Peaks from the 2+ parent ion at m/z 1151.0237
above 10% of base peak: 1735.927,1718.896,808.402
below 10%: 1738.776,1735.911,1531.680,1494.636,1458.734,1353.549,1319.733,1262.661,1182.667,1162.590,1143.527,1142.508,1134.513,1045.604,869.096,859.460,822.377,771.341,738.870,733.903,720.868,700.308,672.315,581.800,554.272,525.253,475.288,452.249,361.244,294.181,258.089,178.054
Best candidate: TSC[Carbamidomethyl]TLHASNSVYGDPC[Carbamidomethyl]VGTFK (confidence 90%)
Precursor mass error: +5.5 ppm
Cleavages seen: 6 of 20
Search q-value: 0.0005
Source protein: SUEL-type lectin domain-containing protein (NEMVEDRAFT_v1g124712, A7SND5)
Position in protein: 64-84
Species: Nematostella vectensis
Measured neutral mass: 2300.033 Da
What each peak is: y2 = 294.181; y4 = 452.249; y7 = 808.402; y16 = 1738.776; b6 = 700.308; b7 = 771.341; a6 = 672.315; prec-17^2 = 1142.508

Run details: Derived from Nematostella vectensis. Enzymatic digestion was performed using trypsin. Instrument of acquisition: Q Exactive. Fragment peaks have been charge-reduced to 1+ wherever their charge could be determined.